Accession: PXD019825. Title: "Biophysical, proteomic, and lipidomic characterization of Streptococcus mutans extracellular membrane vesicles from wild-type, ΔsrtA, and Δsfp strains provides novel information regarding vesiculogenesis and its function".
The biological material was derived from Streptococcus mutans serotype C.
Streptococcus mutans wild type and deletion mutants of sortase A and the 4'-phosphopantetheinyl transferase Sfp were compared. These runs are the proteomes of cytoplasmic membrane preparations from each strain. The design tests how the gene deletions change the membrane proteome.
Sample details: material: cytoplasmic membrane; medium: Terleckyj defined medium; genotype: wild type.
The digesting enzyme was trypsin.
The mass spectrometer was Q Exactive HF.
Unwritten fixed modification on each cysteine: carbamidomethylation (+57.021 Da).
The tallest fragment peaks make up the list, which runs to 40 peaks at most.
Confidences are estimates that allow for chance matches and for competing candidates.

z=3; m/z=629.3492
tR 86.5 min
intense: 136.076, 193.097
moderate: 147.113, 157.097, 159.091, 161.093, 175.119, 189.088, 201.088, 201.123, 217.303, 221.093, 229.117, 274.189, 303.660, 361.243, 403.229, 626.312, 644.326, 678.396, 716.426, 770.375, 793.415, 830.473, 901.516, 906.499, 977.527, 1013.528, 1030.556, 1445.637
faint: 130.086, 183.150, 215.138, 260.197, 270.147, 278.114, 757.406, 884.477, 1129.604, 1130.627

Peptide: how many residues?
18 residues in total.

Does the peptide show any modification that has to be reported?
None.

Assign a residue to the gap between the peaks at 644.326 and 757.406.
The spacing comes out at 113.080. That corresponds to leucine or isoleucine (L/I), residue mass 113.084.

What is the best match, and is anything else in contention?
TSVGVAEIVEANNQLTLK (high, 90%)

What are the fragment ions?
130.086 (y1-NH3), 147.113 (y1), 161.093 (a2), 189.088 (b2), 260.197 (y2), 270.147 (b3-H2O), 361.243 (y3), 626.312 (b7-H2O), 644.326 (b7), 716.426 (y6), 757.406 (b8), 830.473 (y7), 884.477 (y8-NH3), 901.516 (y8), 1013.528 (y9-NH3), 1030.556 (y9), 1129.604 (y10)